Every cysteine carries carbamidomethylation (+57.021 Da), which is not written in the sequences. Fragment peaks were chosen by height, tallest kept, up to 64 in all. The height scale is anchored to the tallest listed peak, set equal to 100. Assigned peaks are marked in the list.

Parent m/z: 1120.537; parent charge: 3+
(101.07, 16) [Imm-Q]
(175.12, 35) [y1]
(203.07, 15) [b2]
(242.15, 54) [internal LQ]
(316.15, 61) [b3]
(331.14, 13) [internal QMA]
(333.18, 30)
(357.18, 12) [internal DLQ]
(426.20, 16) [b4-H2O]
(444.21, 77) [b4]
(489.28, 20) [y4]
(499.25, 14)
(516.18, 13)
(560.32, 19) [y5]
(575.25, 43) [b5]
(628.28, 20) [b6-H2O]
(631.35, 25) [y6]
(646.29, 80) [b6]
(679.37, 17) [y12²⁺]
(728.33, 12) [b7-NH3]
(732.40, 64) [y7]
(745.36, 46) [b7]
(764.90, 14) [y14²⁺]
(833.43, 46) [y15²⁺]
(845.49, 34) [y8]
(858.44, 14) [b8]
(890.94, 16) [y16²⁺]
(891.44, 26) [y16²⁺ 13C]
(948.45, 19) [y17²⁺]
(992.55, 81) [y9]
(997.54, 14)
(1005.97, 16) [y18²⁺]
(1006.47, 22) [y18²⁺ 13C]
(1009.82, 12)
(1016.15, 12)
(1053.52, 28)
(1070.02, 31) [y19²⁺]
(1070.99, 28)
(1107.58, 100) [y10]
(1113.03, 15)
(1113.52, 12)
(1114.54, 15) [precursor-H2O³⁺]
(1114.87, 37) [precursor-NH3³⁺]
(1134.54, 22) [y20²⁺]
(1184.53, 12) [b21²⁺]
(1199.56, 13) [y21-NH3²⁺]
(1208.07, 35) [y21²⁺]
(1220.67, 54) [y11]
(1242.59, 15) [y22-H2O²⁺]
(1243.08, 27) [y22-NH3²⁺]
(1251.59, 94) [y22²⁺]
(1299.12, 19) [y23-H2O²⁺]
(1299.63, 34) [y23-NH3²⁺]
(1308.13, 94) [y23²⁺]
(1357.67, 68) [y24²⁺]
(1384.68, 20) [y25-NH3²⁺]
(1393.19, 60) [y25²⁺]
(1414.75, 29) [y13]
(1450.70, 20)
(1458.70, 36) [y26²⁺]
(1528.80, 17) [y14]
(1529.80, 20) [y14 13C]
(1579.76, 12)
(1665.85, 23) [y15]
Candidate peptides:
  SDLQMAVLSFEKDDDHNGHIDFITAASNLR	almost certain, 99%
Theoretical neutral mass: 3358.5888 Da | Matched intensity: 90% | Species: Homo sapiens | Neutral mass: 3358.589 Da | Order not fixed by the main ion series: S1-D2, S27-L29

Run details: The sample is from Homo sapiens. Conditions of this sample: material: bladder tissue; method: LC-MS/MS, Q Exactive HF. The peptides result from digestion with trypsin. Peptide fragmentation: HCD.